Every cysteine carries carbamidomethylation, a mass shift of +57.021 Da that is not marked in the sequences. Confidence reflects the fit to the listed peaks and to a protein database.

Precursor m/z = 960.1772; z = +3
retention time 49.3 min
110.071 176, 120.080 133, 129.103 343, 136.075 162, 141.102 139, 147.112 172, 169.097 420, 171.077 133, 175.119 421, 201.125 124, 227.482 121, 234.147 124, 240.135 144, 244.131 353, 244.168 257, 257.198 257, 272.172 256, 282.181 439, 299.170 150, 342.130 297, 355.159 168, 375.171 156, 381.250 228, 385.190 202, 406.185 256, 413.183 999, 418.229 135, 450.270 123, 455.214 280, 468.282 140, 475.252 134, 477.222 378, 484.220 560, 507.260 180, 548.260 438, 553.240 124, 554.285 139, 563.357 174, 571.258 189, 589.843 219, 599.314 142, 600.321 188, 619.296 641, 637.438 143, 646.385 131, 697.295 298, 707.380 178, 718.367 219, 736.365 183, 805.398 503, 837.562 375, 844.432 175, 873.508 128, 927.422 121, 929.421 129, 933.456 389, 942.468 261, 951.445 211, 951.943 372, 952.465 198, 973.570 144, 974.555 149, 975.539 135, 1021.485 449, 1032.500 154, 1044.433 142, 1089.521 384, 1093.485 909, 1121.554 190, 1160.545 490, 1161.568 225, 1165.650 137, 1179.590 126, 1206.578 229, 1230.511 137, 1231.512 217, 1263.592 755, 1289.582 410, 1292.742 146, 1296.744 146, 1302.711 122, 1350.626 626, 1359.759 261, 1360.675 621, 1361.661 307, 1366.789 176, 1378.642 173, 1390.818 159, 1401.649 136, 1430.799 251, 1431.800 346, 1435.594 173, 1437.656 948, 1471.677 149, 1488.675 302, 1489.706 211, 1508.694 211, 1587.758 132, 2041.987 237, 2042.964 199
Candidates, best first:
  KKPALVSIPEDIVQAEAGGMHTVCLSK | confident
Modifications: only the fixed ones
Chemical formula: C125H212N34O39S2
Calculated monoisotopic mass: 2877.5092 Da
Precursor mass error: +0.2 ppm
Backbone bonds with an ion: 15 of 26
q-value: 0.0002
Protein: Regulator of chromosome condensation (RCC1, A0A3Q1LX10)
Position in protein: 94-120
Organism: Bos taurus
Measured neutral mass: 2877.510 Da
Annotation: 147.11 is y1+; 234.15 is y2+; 507.26 is y4+; 707.38 is y6+; 844.43 is y7+; 1032.50 is y9+; 1089.52 is y10+; 1160.55 is y11+; 1289.58 is y12+; 1488.68 is y14+; 1587.76 is y15+; 2041.99 is y19+; 1021.49 is y19++; 1121.55 is y21++; 257.20 is b2+; 129.10 is b2++; 637.44 is b6+; 837.56 is b8+; 589.84 is b11++; 646.39 is b12++; 1390.82 is b13+; 1471.68 is y14-NH3+; 282.18 is internal PAL; 299.17 is internal VQA; 342.13 is internal PED; 381.25 is internal PALV; 455.21 is internal IPED; 468.28 is internal PALVS; 554.29 is internal PEDIV; 110.07 is Imm-H

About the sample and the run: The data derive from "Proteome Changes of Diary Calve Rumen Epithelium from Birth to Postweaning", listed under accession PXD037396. Sample organism: Bos taurus. The sample: strain: Holstein; material: rumen epithelium. Protease: trypsin. MS/MS on Q Exactive HF, fragmentation by HCD.